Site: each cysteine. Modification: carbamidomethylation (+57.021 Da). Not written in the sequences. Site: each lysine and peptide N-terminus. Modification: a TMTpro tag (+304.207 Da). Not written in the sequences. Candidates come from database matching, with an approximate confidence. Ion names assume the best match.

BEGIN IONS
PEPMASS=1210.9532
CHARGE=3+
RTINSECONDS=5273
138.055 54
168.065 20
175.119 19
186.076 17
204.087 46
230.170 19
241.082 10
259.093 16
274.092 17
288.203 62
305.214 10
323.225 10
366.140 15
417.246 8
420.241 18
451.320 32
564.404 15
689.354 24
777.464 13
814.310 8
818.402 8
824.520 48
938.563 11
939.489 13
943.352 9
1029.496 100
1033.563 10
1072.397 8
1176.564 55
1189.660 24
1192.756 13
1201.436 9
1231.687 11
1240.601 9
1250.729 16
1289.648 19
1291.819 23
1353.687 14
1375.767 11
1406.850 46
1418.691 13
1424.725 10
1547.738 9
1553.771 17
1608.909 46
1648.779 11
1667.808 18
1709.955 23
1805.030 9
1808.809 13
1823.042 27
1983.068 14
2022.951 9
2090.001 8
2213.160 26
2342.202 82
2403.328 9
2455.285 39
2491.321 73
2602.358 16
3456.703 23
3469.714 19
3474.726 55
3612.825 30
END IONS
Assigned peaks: 175.12 y1; 241.08 internal EE-H2O; 259.09 internal EE; 288.20 y2; 305.21 cleaved tag; 420.24 b1; 689.35 y7; 818.40 y8; 1029.50 y10; 1033.56 b13-H2O 2+; 1176.56 y11; 1192.76 b5; 1289.65 y12; 1291.82 b6; 1406.85 b7; 1418.69 y13; 1547.74 y14; 1608.91 b9; 1648.78 y15; 1709.96 b10; 1805.03 b11-H2O; 1808.81 y16; 1823.04 b11; 1983.07 b12; 2022.95 y18; 2213.16 b14; 2342.20 b15; 2455.29 b16; 2602.36 b17
Leading candidate: DLLNKVDSDTLCTEEIFPNEGAGTDLR
Match probability: 0.99
Modifications: only the fixed ones
Share of listed intensity explained: 52%
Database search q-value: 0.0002
From protein: NADH-ubiquinone oxidoreductase 75 kDa subunit, mitochondrial (Ndufs1, Q66HF1)
Protein's organism: Rattus norvegicus
Stretches of unproven order: L2-K5, S8-D9, P18-N19, G21-D25

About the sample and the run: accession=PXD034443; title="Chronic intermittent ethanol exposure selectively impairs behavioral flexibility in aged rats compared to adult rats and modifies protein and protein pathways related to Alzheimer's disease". The sample was prepared from Rattus norvegicus. Digested with trypsin. Note that the instrument was Q Exactive HF.